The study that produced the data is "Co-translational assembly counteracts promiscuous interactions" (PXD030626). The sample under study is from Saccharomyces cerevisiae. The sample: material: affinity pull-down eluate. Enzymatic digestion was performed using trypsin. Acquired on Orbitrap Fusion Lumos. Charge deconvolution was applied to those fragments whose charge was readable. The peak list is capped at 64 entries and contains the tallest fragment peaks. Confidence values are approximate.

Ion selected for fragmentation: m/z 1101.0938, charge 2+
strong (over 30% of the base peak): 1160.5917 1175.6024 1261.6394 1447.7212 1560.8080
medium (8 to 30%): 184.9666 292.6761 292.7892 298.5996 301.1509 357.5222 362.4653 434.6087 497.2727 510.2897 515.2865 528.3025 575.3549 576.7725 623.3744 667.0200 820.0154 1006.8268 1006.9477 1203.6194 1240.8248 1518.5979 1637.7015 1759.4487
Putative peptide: LSVLDLLWTQLDSDSNLIR (prob. 90%)
PTMs: none
Elemental formula: C98H161N25O32
Theoretical neutral mass: 2200.1739 Da
Explained intensity: 44%
Bonds covered: 5 of 18
Protein: Protein DOP1 (DOP1, Q03921)
Residues: 752-770
Organism: Saccharomyces cerevisiae
Neutral mass: 2200.173 Da
Stretches of unproven order: L1-D5, Q10-R19
Identified fragments: 1160.5917 = y10+, 1261.6394 = y11+, 1447.7212 = y12+, 1560.8080 = y13+, 528.3025 = b5+, 510.2897 = b5-H2O+, 623.3744 = b6-H2O+